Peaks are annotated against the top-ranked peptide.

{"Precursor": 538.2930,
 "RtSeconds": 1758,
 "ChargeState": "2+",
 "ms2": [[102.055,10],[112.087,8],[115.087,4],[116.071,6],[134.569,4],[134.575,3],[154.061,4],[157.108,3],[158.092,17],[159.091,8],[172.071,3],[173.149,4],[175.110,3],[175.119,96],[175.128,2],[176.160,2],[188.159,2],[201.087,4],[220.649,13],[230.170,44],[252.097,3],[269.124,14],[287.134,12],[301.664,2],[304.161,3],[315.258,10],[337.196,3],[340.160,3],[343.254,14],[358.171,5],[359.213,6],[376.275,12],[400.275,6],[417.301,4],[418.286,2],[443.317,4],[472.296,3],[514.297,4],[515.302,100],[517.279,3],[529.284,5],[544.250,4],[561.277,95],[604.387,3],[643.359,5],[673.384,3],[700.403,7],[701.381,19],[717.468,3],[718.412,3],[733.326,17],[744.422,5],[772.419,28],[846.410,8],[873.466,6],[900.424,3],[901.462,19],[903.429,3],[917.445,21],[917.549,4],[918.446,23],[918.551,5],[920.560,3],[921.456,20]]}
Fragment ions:
175.119 y1 +R
304.161 y2 +E
561.277 y4 +WA
733.326 y6 +GD
343.254 b1 +[TMT6plex]-L
400.275 b2 +G
515.302 b3 +D
701.381 b4 +W
772.419 b5 +A
901.462 b6 +E
157.108 y1-H2O
158.092 y1-NH3
287.134 y2-NH3
358.171 y3-NH3
544.250 y4-NH3
315.258 a1
673.384 a4
744.422 a5
873.466 a6
529.284 parent-H2O(2+)
201.087 AE internal
102.055 immonium E
112.087 immonium R-NH3
159.091 immonium W
230.170 whole tag
Peptide: [TMT6plex]-LGDWAER
P(correct): 0.99
Modified residues: a TMT 6/10/11-plex tag on the N-terminus | Precursor mass error: +5.0 ppm | Share of listed intensity explained: 71% | Protein match: Dissimilatory-type sulfite reductase subunit beta (dsrB, A0A6P1ZKV4) | Residues: 337-343

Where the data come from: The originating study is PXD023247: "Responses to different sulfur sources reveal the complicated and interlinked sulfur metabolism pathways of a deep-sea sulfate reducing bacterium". The sample was taken from Oceanidesulfovibrio marinus. A sulfate-reducing bacterium isolated from deep-sea cold seep sediment was grown in sulfate-reducing medium with different added sulfur sources (sulfate, thiosulfate, sulfite, sulfide) or incubated in situ at a cold seep versus the laboratory, and its proteome was compared by TMT-labelled quantitative proteomics. The runs are high-pH reverse-phase fractions of a pooled TMT-labelled peptide mixture. The sample was digested using trypsin. Measured on Q Exactive Plus (HCD).